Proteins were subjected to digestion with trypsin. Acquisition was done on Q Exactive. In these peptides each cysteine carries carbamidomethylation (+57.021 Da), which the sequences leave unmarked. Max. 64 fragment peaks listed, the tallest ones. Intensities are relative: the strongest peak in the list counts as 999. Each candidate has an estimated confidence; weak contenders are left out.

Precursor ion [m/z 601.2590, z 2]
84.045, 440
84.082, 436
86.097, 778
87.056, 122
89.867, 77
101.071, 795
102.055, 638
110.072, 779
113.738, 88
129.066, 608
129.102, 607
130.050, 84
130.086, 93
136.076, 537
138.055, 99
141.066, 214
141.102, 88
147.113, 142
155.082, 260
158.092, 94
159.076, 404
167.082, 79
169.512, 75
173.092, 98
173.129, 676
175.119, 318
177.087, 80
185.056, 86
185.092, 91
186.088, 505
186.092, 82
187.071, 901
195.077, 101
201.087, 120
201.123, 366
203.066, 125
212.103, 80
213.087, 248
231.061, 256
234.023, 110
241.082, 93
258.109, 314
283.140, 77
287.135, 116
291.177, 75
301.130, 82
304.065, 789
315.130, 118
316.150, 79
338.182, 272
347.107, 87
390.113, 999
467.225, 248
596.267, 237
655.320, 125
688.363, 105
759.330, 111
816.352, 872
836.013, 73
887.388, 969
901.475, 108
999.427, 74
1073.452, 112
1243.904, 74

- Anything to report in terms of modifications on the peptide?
  Negative.

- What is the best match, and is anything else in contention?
  * GAGEAGYEERY [very strong, 99%]

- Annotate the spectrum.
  {"imm E-H2O": 84.045, "a2+": 101.071, "imm E": 102.055, "b2+": 129.066, "imm Y": 136.076, "a3+": 158.092, "b3+": 186.088, "internal-AGE": 258.109, "a4+": 287.135, "b4+": 315.130, "y2+": 338.182, "y3+": 467.225, "y4+": 596.267, "y5+": 759.330, "y6+": 816.352, "y7+": 887.388, "y9+": 1073.452}

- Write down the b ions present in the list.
  b2, b3 and b4.